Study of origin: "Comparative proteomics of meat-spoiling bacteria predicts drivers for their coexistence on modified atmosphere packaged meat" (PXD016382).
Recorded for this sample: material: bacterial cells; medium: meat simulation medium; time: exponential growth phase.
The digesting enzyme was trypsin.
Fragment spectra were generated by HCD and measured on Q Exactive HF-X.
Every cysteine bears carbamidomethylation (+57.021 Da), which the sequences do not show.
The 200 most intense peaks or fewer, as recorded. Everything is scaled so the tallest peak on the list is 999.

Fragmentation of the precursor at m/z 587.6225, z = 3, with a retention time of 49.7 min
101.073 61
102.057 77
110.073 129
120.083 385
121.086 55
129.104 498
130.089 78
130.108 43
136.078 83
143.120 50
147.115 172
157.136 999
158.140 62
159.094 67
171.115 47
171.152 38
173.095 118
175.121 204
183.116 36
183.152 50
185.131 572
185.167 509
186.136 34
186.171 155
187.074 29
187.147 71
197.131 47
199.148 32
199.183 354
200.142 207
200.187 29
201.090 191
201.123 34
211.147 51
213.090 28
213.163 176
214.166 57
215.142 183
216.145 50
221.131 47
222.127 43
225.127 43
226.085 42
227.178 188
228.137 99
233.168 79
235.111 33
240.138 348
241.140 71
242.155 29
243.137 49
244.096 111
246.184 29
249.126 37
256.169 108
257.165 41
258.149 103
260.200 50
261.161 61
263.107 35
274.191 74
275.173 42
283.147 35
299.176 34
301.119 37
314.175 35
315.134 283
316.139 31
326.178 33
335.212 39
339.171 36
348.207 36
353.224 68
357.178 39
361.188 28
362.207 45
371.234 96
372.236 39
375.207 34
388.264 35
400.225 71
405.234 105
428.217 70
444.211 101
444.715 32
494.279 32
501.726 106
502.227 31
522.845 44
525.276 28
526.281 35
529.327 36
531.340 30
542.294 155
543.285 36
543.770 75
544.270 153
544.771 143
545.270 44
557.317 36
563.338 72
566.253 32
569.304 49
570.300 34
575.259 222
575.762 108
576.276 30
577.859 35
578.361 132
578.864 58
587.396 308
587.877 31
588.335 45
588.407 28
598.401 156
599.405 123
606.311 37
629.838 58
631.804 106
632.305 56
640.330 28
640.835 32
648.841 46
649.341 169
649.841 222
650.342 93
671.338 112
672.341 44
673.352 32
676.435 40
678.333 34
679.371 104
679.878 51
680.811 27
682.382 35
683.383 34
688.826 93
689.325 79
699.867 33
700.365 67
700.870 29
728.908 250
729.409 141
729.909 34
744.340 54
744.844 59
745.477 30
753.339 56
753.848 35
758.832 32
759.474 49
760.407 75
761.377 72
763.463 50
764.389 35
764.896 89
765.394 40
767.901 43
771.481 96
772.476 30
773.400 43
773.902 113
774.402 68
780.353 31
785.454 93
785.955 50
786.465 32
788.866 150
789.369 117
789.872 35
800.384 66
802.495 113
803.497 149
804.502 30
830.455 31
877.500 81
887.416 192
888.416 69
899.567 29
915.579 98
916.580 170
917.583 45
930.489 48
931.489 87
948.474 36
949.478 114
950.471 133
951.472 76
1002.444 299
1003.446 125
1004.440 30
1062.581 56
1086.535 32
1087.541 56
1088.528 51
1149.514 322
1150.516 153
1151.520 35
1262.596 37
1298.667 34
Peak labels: imm. E = 102.057 | imm. H = 110.073 | imm. F = 120.083 | imm. F isotope = 121.086 | a2+ = 157.136 | a2+ isotope = 158.140 | y1+ = 175.121 | b2+ = 185.131 | b2+ isotope = 186.136 | b3+ = 256.169 | y2-NH3+ = 257.165 | y2+ = 274.191 | int(LAE) = 314.175 | int(AEN) = 315.134 | int(AEN) isotope = 316.139 | int(NLF) = 375.207 | y3+ = 405.234 | int(LAEN) = 428.217 | y7++ = 444.211 | y7++ isotope = 444.715 | y8++ = 501.726 | y8++ isotope = 502.227 | y4+ = 542.294 | y9-H2O++ = 566.253 | y9++ = 575.259 | y9++ isotope = 575.762 | y10++ = 631.804 | y10++ isotope = 632.305 | y5+ = 671.338 | y5+ isotope = 672.341 | y11++ = 688.826 | y11++ isotope = 689.325 | b13++ = 744.340 | b13++ isotope = 744.844 | y13-NH3++ = 780.353 | y13++ = 788.866 | y13++ isotope = 789.369 | y13++ 2nd isotope = 789.872 | y6+ = 800.384 | y7+ = 887.416 | y7+ isotope = 888.416 | y8+ = 1002.444 | y8+ isotope = 1003.446 | y9+ = 1149.514 | y9+ isotope = 1150.516 | y9+ 2nd isotope = 1151.520 | y10+ = 1262.596
Candidate: ALAENLFDSEEHMVR
Est. probability: 99%
Mods: none; Calculated monoisotopic mass: 1759.8199 Da; Intensity explained: 35%; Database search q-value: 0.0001; Protein: Chaperone protein ClpB (clpB, A0AAW9JUB3); Residues: 623-637; Species: Carnobacterium maltaromaticum; Observed mass: 1759.846 Da; Order not fixed by the main ion series: A1-L2
Likely also present: IGQNSLFQIR [z=2] - b2+ = 171.115 | b3+ = 299.176 | y4+ = 563.338 | b7+ = 760.407 | y7+ = 877.500 | y9+ = 1062.581